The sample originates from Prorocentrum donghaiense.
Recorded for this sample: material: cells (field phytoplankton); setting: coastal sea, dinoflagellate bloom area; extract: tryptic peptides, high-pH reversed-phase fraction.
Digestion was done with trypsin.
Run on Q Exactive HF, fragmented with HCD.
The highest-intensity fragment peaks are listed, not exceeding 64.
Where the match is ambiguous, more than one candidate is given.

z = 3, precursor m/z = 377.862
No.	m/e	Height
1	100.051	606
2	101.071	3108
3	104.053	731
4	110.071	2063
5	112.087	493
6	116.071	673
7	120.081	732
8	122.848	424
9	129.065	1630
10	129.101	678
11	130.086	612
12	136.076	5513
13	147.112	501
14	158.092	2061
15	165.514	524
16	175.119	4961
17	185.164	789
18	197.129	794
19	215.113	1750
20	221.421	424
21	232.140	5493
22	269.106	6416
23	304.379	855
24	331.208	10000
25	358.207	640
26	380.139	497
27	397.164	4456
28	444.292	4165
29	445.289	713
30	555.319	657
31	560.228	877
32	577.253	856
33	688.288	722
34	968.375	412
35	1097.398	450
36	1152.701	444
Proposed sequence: MHQYQIVGR
Confidence: 0.99
Backbone bonds with an ion: 7 of 8
Neutral mass: 1130.564 Da
Stretches of unproven order: M1-H2
Marked peaks: immonium Q (101.071) | immonium M (104.053) | immonium H (110.071) | immonium R-NH3 (112.087) | immonium Y (136.076) | y1-NH3 (158.092) | y1 (175.119) | y2-NH3 (215.113) | y2 (232.140) | b2 (269.106) | y3 (331.208) | b3-NH3 (380.139) | b3 (397.164) | y4 (444.292) | y5-NH3 (555.319) | b4 (560.228) | b5 (688.288)